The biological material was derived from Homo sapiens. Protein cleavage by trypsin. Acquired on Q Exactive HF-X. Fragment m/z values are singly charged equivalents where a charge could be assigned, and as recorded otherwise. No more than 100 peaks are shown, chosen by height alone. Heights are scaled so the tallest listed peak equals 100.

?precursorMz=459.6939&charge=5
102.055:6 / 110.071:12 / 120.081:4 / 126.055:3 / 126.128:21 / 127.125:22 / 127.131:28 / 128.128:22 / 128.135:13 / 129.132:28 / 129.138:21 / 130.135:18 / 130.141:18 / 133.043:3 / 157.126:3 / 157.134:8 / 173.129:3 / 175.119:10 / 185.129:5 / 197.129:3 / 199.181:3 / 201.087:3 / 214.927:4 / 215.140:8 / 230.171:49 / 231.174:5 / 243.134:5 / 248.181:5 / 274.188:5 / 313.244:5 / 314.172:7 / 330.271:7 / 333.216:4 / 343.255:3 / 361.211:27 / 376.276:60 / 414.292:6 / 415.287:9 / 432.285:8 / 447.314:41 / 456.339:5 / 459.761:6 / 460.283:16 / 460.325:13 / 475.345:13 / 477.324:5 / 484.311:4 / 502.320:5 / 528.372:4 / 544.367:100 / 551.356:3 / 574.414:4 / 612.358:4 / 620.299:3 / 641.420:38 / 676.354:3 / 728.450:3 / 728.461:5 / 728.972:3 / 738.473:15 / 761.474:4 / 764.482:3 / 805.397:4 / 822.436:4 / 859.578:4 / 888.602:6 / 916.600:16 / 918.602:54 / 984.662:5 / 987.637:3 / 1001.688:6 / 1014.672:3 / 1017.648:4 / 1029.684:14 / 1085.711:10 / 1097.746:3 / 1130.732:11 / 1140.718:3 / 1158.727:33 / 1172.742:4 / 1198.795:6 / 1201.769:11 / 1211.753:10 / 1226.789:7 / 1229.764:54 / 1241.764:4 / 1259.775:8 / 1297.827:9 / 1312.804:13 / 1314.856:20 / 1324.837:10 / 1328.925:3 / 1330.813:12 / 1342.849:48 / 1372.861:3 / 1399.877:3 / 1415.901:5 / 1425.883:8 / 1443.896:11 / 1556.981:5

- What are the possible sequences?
  GSK[TMT6plex]GK[TMT6plex]LEAIITPPPAK[TMT6plex] (firm, 98%)

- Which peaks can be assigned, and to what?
  - y1+, 376.276
- y2+, 447.314
- y3+, 544.367
- y4+, 641.420
- y5+, 738.473
- b3+, 502.320
- b5+, 916.600
- b6+, 1029.684
- b7+, 1158.727
- b8+, 1229.764
- b9+, 1342.849
- b11+, 1556.981
- b3-H2O+, 484.311
- b7-H2O+, 1140.718
- b8-H2O+, 1211.753
- b9-H2O+, 1324.837
- a5+, 888.602
- a6+, 1001.688
- a7+, 1130.732
- a8+, 1201.769
- a9+, 1314.856
- internal AI-CO, 157.134
- internal AI, 185.129
- internal IT-H2O, 197.129
- internal EA, 201.087
- internal IT, 215.140
- internal LE, 243.134
- internal LEA, 314.172
- internal K[TMT6plex]G, 415.287
- internal GK[TMT6plex]L, 528.372
- internal SK[TMT6plex]GK[TMT6plex], 859.578
- E immonium, 102.055
- intact tag, 230.171
- tag reporter, 126.128
- tag reporter, 127.125
- tag reporter, 127.131
- tag reporter, 128.128
- tag reporter, 128.135
- tag reporter, 129.132
- tag reporter, 129.138
- tag reporter, 130.135
- tag reporter, 130.141
- intact tag M+1, 231.174

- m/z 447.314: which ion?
  Peak at m/z 447.314, assigned y2+: the last 2 residues (AK), charge 1+.

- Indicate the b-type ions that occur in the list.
  b3, b5, b6, b7, b8, b9 and b11.

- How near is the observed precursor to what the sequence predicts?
  m/z calculated: 459.6941. Resulting error: -0.5 ppm.